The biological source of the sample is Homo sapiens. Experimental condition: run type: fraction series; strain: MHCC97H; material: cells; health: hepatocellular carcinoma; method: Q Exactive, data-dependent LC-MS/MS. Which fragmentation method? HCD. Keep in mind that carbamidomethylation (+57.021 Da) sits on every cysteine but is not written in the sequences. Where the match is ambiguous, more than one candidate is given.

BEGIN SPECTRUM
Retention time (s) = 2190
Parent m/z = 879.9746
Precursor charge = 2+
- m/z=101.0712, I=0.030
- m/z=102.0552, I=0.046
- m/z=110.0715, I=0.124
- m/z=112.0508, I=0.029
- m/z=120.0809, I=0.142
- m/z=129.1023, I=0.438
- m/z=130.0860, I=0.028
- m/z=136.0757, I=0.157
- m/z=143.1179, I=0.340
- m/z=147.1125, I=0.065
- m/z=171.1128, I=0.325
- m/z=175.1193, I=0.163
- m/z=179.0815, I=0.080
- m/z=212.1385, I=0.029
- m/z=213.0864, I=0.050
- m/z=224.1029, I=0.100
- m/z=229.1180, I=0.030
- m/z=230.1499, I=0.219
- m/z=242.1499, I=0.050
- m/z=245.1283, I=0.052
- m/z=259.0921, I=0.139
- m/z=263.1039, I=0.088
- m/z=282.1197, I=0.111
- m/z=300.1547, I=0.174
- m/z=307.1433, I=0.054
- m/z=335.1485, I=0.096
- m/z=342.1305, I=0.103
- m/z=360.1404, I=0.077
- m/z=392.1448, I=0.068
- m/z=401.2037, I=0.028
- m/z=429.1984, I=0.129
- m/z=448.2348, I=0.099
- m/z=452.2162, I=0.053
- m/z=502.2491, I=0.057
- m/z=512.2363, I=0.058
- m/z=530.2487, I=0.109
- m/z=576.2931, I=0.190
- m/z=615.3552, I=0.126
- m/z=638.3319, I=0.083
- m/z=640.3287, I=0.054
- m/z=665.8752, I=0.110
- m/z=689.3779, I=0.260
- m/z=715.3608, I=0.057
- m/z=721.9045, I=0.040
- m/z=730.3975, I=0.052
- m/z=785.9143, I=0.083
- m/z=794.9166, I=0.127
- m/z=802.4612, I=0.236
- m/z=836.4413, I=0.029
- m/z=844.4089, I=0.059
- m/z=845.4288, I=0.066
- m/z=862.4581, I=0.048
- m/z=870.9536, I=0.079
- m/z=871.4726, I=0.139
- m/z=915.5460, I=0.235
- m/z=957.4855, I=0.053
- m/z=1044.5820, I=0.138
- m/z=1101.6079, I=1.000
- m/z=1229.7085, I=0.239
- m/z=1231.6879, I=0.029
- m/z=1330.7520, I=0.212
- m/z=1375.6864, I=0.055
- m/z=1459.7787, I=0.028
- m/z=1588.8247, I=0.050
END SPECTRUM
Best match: AVEETKGELLLQLCR
Probability correct: 0.99
Close rivals: n/a
Calculated monoisotopic mass: 1757.9346 Da
Precursor mass error: +0.0 ppm
Matched intensity: 74%
Bonds covered: 13 of 14
Organism: Homo sapiens
Measured neutral mass: 1757.935 Da
Order taken from the database: A1-V2
Matched peaks: y9 at 1101.6079; a2 at 143.1179; b2 at 171.1128; y5 at 689.3779; y10 at 1229.7085; y6 at 802.4612; y7 at 915.5460; int TK at 230.1499; y11 at 1330.7520; y4 at 576.2931; b3 at 300.1547; y1 at 175.1193; parent-NH3++ at 871.4726; int EE at 259.0921; y8 at 1044.5820; b4 at 429.1984; y13++ at 794.9166; y10++ at 615.3552; y11++ at 665.8752; b5 at 530.2487; int EET-H2O at 342.1305; y3 at 448.2348; y2 at 335.1485; y13-H2O++ at 785.9143; int EET at 360.1404; b8 at 844.4089; b5-H2O at 512.2363; a5 at 502.2491; b7 at 715.3608; b6-H2O at 640.3287; b9 at 957.4855; y12++ at 730.3975; y13 at 1588.8247; int LQ at 242.1499; immonium E at 102.0552; immonium Q at 101.0712; int VE at 229.1180; int TK-H2O at 212.1385; a4 at 401.2037; y12 at 1459.7787